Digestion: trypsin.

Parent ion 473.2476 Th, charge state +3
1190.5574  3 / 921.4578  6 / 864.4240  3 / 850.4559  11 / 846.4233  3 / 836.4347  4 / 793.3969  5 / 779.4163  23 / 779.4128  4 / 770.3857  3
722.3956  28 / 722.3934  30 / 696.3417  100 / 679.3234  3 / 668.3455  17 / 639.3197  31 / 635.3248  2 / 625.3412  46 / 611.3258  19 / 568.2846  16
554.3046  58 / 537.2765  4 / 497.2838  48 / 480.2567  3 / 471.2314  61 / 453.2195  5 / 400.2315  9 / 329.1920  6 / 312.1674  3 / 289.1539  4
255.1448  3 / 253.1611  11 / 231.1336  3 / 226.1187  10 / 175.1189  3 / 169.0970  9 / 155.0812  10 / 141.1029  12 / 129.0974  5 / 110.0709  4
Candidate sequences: {"RGEAGPAGPAGPAGPR": "99%"}
Molecular formula: C59H96N22O19 | Precursor mass error: -0.9 ppm | Bond coverage: 10 of 15 | Peptide ends: one end was not made by the enzyme | Order not fixed by the main ion series: R1-G5, G14-P15
Assigned peaks: 175.1189 y1; 329.1920 y3; 400.2315 y4; 497.2838 y5; 554.3046 y6; 625.3412 y7; 722.3934 y8; 779.4163 y9; 850.4559 y10; 471.2314 b5; 568.2846 b6; 639.3197 b7; 696.3417 b8; 793.3969 b9; 864.4240 b10; 921.4578 b11; 255.1448 y2-NH3; 312.1674 y3-NH3; 480.2567 y5-NH3; 537.2765 y6-NH3; 453.2195 b5-H2O; 679.3234 b8-NH3; 846.4233 b10-H2O; 611.3258 a7; 668.3455 a8; 836.4347 a10; 141.1029 internal PA-CO; 155.0812 internal GP; 169.0970 internal PA; 226.1187 internal AGP